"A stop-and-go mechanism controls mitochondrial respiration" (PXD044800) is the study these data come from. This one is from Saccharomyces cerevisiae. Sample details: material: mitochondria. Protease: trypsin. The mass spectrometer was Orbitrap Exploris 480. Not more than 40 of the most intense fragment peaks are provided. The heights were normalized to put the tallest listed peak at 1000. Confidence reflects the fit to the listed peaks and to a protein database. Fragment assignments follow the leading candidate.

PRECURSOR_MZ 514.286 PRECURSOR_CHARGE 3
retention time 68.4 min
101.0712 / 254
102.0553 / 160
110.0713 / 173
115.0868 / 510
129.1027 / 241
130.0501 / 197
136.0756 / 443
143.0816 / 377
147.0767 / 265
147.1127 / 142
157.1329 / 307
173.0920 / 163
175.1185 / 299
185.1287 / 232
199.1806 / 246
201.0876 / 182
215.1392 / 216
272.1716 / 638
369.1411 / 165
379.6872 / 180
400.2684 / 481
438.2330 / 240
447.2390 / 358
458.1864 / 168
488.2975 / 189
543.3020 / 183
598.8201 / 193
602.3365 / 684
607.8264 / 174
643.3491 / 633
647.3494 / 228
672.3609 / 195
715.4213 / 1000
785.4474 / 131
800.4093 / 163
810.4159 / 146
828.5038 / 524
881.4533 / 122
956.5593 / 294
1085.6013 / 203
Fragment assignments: {"y1": 175.1185, "y3": 488.2975, "y4": 602.3365, "y5": 715.4213, "y6": 828.5038, "y7": 956.5593, "y8": 1085.6013, "y8 2+": 543.3020, "y9 2+": 607.8264, "y10 2+": 643.3491, "b2": 143.0816, "y9-H2O 2+": 598.8201, "b5-H2O": 438.2330, "a2": 115.0868, "AI-CO internal": 157.1329, "AE-CO internal": 173.0920, "AI internal": 185.1287, "AE internal": 201.0876, "AEEQ internal": 458.1864, "Imm-Q": 101.0712, "Imm-E": 102.0553}
Proposed peptide: AAIAEEQILNK[Carbamidomethyl]QR
Est. probability: 75%
Runners-up: none of these (25%)